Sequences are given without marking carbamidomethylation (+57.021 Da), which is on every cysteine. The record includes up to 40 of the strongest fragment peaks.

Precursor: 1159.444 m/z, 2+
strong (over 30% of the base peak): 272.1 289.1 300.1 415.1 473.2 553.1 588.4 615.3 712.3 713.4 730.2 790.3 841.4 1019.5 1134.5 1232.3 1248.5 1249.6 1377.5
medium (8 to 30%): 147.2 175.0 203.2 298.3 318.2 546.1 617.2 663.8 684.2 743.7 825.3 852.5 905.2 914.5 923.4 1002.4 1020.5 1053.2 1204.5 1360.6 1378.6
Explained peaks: {"y1 +R": 175.0, "y2 +N": 289.1, "y4 +AI": 473.2, "y5 +D": 588.4, "y7 +SD": 790.3, "y8 +D": 905.2, "y9 +N": 1019.5, "y10 +D": 1134.5, "y11 +N": 1248.5, "y12 +E": 1377.5, "b5": 546.1, "y12-NH3": 1360.6, "b3-H2O": 298.3, "b6-H3PO4": 615.3, "b7-H3PO4": 730.2, "b8-H2O": 923.4, "y9 13C": 1020.5, "y11 13C": 1249.6, "y12 13C": 1378.6}
Assignment: LSDDDS[Phospho]DIENDNDSDDAINR (90%) / LS[Phospho]DDDSDIENDNDSDDAINR (10%)
Elemental formula: C85H133N26O48P
Theoretical neutral mass: 2316.8503 Da
Intensity explained: 59%
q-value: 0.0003
Protein: GSY2-interacting protein PIG2 (PIG2, P40187)
Residues: 291-310
Protein's organism: Saccharomyces cerevisiae
Measured neutral mass: 2316.873 Da

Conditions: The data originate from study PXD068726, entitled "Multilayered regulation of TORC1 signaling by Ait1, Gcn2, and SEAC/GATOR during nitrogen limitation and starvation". Sample origin: Saccharomyces cerevisiae. The study examines how the TORC1 regulators Ait1, Gcn2 and SEAC/GATOR tune TORC1 signalling in budding yeast as cells shift from glutamine to proline medium and then to complete nitrogen starvation. Phosphoproteomics, with total protein measured from the enrichment flow-through, is compared across mutant strains and nitrogen conditions. For digestion, trypsin was used. Run on Orbitrap Fusion Lumos. Expect fragment mass errors of up to 0.5 m/z.